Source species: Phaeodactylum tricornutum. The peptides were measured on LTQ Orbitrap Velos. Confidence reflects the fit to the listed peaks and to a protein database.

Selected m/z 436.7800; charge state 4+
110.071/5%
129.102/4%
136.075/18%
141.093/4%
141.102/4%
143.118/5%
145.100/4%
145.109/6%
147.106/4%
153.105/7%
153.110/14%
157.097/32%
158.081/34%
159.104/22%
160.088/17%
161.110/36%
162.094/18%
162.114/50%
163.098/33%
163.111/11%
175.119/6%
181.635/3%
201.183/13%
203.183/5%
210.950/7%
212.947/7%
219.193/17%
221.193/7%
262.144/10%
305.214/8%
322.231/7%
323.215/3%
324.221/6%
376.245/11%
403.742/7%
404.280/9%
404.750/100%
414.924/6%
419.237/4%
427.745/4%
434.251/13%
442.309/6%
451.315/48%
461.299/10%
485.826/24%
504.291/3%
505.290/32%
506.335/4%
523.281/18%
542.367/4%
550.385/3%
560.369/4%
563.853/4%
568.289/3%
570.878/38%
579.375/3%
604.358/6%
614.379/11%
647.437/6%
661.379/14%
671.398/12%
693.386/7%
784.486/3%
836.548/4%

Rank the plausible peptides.
[iTRAQ8plex]-EAVGLSK[iTRAQ8plex]K[iTRAQ8plex] (almost certain, 99%)

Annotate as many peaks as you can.
y1 451.315, y5^2 570.878, b2 505.290, y3^2 485.826, b4 661.379, b1 434.251, cleaved tag 305.214, y2^2 442.309, b3 604.358, y3^3 324.221, y4^2 542.367

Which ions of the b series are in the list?
b1, b2, b3 and b4.

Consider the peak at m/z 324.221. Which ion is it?
m/z 324.221 = y3^3; the last 3 residues (SKK), charge 3+.

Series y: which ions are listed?
y1, y2, y3, y4 and y5.